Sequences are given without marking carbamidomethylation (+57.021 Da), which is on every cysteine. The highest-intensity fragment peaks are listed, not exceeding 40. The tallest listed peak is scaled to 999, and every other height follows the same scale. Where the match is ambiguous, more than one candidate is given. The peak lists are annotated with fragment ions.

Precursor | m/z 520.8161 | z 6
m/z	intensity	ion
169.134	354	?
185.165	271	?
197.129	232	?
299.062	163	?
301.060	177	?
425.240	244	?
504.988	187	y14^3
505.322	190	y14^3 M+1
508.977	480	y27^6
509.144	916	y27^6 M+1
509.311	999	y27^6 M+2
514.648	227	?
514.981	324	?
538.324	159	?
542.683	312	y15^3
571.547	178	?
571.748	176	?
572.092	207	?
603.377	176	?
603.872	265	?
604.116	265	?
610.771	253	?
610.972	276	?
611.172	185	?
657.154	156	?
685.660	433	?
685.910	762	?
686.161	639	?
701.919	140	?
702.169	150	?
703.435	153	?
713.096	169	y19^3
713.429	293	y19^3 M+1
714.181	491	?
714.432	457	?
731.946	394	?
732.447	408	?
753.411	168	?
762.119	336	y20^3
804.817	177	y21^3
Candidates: {"APVIDLVKFGYYKLLGRGHLPARPVIVK": "uncertain, 60%"}

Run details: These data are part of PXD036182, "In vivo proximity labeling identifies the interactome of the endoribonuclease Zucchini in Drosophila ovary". Source species: Drosophila melanogaster. Ovaries lysed in SDS, acetone precipitated, urea denatured, reduced, alkylated, trypsin digested; biotinylated peptides enriched on streptavidin beads and eluted with acetonitrile/TFA; label-free LC-MS/MS on Orbitrap Eclipse. Proteins were digested with trypsin. The measurements used Orbitrap Eclipse as the mass spectrometer and HCD for fragmentation.